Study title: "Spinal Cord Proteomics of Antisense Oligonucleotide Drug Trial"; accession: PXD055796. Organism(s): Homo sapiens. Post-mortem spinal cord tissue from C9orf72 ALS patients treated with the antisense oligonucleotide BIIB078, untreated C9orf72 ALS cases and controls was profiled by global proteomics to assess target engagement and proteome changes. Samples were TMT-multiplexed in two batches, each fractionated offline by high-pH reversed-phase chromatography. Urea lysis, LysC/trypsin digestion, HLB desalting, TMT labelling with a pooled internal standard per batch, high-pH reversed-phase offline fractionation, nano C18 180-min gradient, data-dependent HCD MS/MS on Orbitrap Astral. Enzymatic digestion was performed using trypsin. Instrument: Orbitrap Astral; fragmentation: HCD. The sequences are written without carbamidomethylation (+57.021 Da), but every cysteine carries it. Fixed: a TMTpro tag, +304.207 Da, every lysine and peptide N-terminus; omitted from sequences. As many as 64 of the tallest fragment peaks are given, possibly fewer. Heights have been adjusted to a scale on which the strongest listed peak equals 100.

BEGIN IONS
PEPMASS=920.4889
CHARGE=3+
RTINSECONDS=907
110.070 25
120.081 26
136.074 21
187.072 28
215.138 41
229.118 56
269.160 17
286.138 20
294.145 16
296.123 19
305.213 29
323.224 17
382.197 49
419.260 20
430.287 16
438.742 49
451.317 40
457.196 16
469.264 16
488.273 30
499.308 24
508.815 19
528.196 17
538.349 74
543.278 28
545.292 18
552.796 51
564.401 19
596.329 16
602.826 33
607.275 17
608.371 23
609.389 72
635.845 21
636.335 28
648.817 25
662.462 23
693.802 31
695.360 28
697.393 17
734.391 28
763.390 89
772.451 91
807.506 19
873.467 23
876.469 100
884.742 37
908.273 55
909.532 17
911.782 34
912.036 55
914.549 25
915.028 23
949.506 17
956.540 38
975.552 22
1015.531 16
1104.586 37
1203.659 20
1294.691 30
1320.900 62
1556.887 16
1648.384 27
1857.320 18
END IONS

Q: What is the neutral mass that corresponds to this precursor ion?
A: 2758.445 Da, found by subtracting 1.00728 from the m/z and multiplying the difference by 3.

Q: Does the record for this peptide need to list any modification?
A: No, nothing to report.

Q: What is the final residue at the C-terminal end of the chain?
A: Lysine (K)

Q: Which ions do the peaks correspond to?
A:
y1: 451.32
y2: 538.35
y3: 609.39
y4: 772.45
y6: 1015.53
b1: 419.26
b4: 763.39
b5: 876.47
b6: 975.55
b7: 1104.59
b8: 1203.66
b2-H2O: 488.27
internal EVG: 286.14
Imm-Y: 136.07
whole tag: 305.21

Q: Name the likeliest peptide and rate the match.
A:
1. NSEQIVEVGEELINEYASK	secure